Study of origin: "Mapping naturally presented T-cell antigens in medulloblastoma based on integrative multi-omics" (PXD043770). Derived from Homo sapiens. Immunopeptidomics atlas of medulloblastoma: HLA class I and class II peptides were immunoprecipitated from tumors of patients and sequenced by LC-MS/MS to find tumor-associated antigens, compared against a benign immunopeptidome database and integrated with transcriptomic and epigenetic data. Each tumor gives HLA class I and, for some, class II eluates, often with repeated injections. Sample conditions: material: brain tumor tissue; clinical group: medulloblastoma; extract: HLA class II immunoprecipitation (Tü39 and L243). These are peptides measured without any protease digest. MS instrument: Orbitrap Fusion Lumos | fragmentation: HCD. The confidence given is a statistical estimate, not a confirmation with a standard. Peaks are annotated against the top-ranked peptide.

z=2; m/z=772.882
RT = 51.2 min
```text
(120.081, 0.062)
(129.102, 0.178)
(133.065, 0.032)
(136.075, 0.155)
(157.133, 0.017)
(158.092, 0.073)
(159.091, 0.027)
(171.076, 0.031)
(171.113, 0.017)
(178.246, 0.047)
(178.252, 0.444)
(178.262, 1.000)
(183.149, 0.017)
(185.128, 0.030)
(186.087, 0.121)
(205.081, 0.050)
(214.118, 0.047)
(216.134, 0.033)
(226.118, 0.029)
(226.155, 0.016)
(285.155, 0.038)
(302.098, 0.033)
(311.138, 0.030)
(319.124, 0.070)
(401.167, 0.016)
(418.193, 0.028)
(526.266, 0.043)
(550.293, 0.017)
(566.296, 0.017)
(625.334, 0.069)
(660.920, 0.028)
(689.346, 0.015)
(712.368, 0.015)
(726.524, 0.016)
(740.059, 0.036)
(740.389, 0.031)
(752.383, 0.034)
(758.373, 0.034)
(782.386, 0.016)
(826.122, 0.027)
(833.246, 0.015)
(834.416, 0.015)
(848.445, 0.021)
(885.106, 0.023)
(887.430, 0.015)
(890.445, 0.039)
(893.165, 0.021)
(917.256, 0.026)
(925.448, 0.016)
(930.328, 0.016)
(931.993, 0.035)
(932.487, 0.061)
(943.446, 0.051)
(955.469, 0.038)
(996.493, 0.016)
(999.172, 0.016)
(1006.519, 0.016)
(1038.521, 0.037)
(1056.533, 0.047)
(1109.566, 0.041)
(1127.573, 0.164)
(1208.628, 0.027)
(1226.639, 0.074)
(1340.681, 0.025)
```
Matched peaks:
  205.08 y2
  319.12 y3
  418.19 y4
  689.35 y7
  216.13 b2
  526.27 b4
  625.33 b5
  712.37 b6
  943.45 b9
  1056.53 b10
  1127.57 b11
  1226.64 b12
  1340.68 b13
  302.10 y3-NH3
  401.17 y4-NH3
  925.45 b9-H2O
  1038.52 b10-H2O
  1109.57 b11-H2O
  1208.63 b12-H2O
  285.16 int(AVN)
  120.08 immonium F
  136.08 immonium Y
Putative IDs:
* SKYFVSSGSIAVNAD | confident
PTMs: none
Calculated mass: 1543.7518 Da
Matched intensity: 28%
Bonds covered: 10 of 14
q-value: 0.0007
Species: Homo sapiens
Neutral mass: 1543.749 Da
Residues the ladder does not order: S1-K2, Y3-F4, S7-G8, A14-D15